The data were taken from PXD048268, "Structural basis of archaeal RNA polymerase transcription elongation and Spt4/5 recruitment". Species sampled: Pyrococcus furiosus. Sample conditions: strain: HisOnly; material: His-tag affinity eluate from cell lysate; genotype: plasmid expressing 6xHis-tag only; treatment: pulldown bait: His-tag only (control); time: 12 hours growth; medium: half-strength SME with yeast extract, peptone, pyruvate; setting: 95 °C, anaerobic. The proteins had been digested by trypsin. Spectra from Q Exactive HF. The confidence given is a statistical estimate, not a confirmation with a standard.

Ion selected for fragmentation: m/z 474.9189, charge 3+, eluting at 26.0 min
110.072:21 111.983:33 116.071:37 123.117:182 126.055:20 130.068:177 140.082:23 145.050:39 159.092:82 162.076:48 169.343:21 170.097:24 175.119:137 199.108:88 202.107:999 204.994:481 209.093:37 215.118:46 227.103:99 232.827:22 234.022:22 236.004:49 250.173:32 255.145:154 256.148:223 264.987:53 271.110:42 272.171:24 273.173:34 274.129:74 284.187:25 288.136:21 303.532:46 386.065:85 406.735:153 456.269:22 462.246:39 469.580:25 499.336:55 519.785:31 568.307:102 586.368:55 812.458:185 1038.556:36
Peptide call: WTPPEPESPVKR
Est. probability: 99%
Formula: C65H99N17O19; Theoretical neutral mass: 1421.7303 Da; Precursor error: +3.2 ppm; Observed mass: 1421.735 Da
Peak identities: imm W (159.092), y1 (175.119), y4^2 (250.173), b2 (288.136), y7^2 (406.735), y8-18^2 (462.246), y4 (499.336), y9^2 (519.785), y10^2 (568.307), y5 (586.368), y7 (812.458), y9 (1038.556)